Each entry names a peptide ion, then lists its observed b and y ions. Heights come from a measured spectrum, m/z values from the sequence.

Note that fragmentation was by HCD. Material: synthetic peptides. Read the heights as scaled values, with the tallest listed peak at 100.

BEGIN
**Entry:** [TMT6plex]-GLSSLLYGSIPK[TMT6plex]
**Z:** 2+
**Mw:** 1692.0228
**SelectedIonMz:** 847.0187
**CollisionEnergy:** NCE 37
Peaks
• moz:287.192; i:7; label:b1
• moz:376.276; i:8; label:y1
• moz:400.276; i:9; label:b2
• moz:473.328; i:100; label:y2
• moz:487.308; i:9; label:b3
• moz:574.340; i:18; label:b4
• moz:586.413; i:5; label:y3
• moz:673.445; i:4; label:y4
• moz:687.424; i:30; label:b5
• moz:730.466; i:15; label:y5
• moz:800.508; i:32; label:b6
• moz:893.529; i:14; label:y6
• moz:963.571; i:14; label:b7
• moz:1006.613; i:7; label:y7
• moz:1020.593; i:10; label:b8
• moz:1107.625; i:24; label:b9
• moz:1119.698; i:2; label:y8
• moz:1206.729; i:2; label:y9
• moz:1220.709; i:9; label:b10
• moz:1293.762; i:3; label:y10
END

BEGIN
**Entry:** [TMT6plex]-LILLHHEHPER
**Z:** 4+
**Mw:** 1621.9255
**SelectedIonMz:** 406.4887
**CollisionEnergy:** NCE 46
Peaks
• moz:175.119; i:50; label:y1
• moz:201.111; i:5; label:y3 2+
• moz:304.162; i:19; label:y2
• moz:343.254; i:100; label:b1
• moz:401.214; i:30; label:y3
• moz:402.691; i:2; label:y6 2+
• moz:456.338; i:60; label:b2
• moz:538.273; i:18; label:y4
• moz:569.422; i:28; label:b3
• moz:667.316; i:8; label:y5
• moz:682.506; i:10; label:b4
• moz:804.375; i:7; label:y6
END

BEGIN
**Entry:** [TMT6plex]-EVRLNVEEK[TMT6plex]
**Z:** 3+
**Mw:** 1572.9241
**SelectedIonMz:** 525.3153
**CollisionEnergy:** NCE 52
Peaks
• moz:253.163; i:6; label:y2 2+
• moz:307.695; i:18; label:b3 2+
• moz:359.213; i:100; label:b1
• moz:364.237; i:1; label:b4 2+
• moz:376.276; i:42; label:y1
• moz:421.258; i:9; label:b5 2+
• moz:458.281; i:36; label:b2
• moz:470.793; i:2; label:b6 2+
• moz:505.318; i:21; label:y2
• moz:535.314; i:3; label:b7 2+
• moz:608.367; i:1; label:y8 2+
• moz:614.382; i:2; label:b3
• moz:634.361; i:13; label:y3
• moz:727.466; i:1; label:b4
• moz:733.429; i:3; label:y4
• moz:847.472; i:2; label:y5
• moz:960.556; i:1; label:y6
END

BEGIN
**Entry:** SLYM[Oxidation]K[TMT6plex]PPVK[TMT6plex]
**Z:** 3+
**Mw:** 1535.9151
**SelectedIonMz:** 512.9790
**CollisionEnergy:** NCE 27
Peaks
• moz:201.123; i:15; label:b2
• moz:286.702; i:6; label:y3 2+
• moz:335.228; i:69; label:y4 2+
• moz:364.187; i:12; label:b3
• moz:376.276; i:20; label:y1
• moz:434.744; i:53; label:b5 2+
• moz:475.344; i:3; label:y2
• moz:511.222; i:9; label:b4
• moz:513.857; i:38; label:y5 2+
• moz:531.796; i:2; label:b7 2+
• moz:572.397; i:35; label:y3
• moz:587.375; i:21; label:y6 2+
• moz:668.907; i:23; label:y7 2+
• moz:669.450; i:100; label:y4
• moz:868.480; i:12; label:b5
END

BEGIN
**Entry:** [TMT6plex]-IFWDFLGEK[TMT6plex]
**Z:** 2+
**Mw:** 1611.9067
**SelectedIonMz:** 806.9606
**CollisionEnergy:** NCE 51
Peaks
• moz:343.254; i:100; label:b1
• moz:376.276; i:28; label:y1
• moz:490.323; i:34; label:b2
• moz:505.318; i:5; label:y2
• moz:562.340; i:18; label:y3
• moz:675.424; i:5; label:y4
• moz:676.402; i:6; label:b3
• moz:791.429; i:37; label:b4
• moz:822.492; i:2; label:y5
• moz:937.519; i:1; label:y6
• moz:938.497; i:2; label:b5
END

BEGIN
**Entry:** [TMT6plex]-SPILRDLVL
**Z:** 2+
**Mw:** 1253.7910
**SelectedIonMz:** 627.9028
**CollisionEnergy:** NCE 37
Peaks
• moz:231.170; i:18; label:y2
• moz:317.202; i:71; label:b1
• moz:398.766; i:18; label:b5 2+
• moz:456.279; i:100; label:b6 2+
• moz:512.821; i:35; label:b7 2+
• moz:527.339; i:47; label:b3
• moz:562.355; i:47; label:b8 2+
• moz:640.423; i:24; label:b4
• moz:938.603; i:59; label:y8
END

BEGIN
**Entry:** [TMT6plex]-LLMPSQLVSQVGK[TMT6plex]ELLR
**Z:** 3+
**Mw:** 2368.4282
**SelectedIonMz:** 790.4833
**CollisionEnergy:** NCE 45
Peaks
• moz:175.119; i:37; label:y1
• moz:288.203; i:5; label:y2
• moz:343.254; i:86; label:b1
• moz:401.287; i:9; label:y3
• moz:456.338; i:100; label:b2
• moz:522.342; i:3; label:y7 2+
• moz:530.330; i:4; label:y4
• moz:587.379; i:89; label:b3
• moz:629.888; i:4; label:y9 2+
• moz:771.464; i:14; label:b5
• moz:887.588; i:3; label:y5
• moz:892.036; i:6; label:y14 2+
• moz:899.522; i:24; label:b6
• moz:944.609; i:13; label:y6
• moz:957.556; i:3; label:y15 2+
• moz:1012.606; i:7; label:b7
• moz:1043.677; i:9; label:y7
• moz:1171.736; i:7; label:y8
• moz:1198.707; i:3; label:b9
• moz:1258.768; i:25; label:y9
• moz:1357.836; i:11; label:y10
• moz:1470.921; i:6; label:y11
• moz:1686.011; i:3; label:y13
• moz:1783.064; i:8; label:y14
END